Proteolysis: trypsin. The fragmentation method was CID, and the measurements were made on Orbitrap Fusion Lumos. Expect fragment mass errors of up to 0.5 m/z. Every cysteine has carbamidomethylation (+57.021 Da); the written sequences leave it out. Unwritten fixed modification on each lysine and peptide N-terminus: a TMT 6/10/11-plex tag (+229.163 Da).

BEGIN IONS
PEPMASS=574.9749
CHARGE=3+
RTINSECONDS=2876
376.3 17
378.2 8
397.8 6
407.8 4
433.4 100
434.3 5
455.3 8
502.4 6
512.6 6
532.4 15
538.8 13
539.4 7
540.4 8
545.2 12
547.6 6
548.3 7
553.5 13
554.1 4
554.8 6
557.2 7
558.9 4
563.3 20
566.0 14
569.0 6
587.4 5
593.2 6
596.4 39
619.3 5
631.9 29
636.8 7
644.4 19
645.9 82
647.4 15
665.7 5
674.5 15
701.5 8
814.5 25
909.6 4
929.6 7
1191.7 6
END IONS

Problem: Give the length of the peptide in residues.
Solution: Number of residues: 13.

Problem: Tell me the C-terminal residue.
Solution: That is lysine (K).

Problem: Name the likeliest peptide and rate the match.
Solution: GSQAAGLDM[Oxidation]DVGK
Certainty: firm, 99%
Other possibilities: none found

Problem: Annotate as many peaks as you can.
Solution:
376.3: y1
433.4: y2
532.4: y3
647.4: y4
397.8: y5^2
909.6: y6
455.3: y6^2
540.4: y8^2
502.4: b3
644.4: b5
701.5: b6
814.5: b7
407.8: b7^2
929.6: b8
538.8: b9^2
1191.7: b10
596.4: b10^2
645.9: b11^2
674.5: b12^2
587.4: b10-H2O^2
636.8: b11-H2O^2
434.3: y2 13C

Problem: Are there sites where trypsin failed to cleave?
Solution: No site was missed.

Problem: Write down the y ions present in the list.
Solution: y1, y2, y3, y4, y5, y6 and y8.